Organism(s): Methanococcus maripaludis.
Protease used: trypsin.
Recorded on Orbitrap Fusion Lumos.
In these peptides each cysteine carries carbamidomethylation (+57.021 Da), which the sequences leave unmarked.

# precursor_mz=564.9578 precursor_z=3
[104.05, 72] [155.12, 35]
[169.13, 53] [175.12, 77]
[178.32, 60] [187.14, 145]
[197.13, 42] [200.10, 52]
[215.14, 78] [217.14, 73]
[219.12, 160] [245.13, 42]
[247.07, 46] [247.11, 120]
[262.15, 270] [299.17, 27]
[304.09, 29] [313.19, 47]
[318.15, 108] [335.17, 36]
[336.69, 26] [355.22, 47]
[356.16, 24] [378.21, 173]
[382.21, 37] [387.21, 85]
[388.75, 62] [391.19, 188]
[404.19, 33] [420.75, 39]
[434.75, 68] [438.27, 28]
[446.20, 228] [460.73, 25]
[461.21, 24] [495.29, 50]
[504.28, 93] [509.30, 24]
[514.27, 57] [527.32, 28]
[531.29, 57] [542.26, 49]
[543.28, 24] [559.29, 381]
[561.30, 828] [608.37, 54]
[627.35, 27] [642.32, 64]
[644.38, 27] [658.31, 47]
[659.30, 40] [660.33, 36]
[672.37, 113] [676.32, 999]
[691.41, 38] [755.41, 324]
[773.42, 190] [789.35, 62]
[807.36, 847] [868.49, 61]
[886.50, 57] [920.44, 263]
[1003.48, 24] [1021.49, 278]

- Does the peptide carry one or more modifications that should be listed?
  Yes, it is modified: oxidation on M1.

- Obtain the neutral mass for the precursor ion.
  1691.852 Da. Working: subtract the proton mass 1.00728 from the m/z, then multiply by 3.

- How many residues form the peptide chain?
  15 amino acid residues.

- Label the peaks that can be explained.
  175.12 y1
262.15 y2
391.19 y3
504.28 y4
561.30 y5
676.32 y6
807.36 y7
404.19 y7(2+)
920.44 y8
460.73 y8(2+)
1021.49 y9
247.11 b2
318.15 b3
446.20 b4
559.29 b5
672.37 b6
773.42 b7
886.50 b8
245.13 y2-NH3
658.31 y6-H2O
659.30 y6-NH3
789.35 y7-H2O
1003.48 y9-H2O
382.21 b4-CH4SO
495.29 b5-CH4SO
542.26 b5-NH3
608.37 b6-CH4SO
755.41 b7-H2O
868.49 b8-H2O
219.12 a2
531.29 a5
644.38 a6
187.14 internal LT-CO
197.13 internal LT-H2O
200.10 internal AQ
215.14 internal LT
247.07 internal MD
299.17 internal VAQ
304.09 internal MDG
313.19 internal AQL
461.21 internal TLMD
104.05 imm M

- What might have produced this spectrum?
  M[+15.9949]VAQLLTLMDGLESR (almost certain)

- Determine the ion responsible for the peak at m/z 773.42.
  That's b7 at m/z 773.42, in other words the first 7 residues (MVAQLLT), charge 1+.

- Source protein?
  Transitional endoplasmic reticulum ATPase (HNP85_001613, A0A8T4H7K9), residues 297 to 311; the same sequence is also encoded elsewhere (other genes: 9).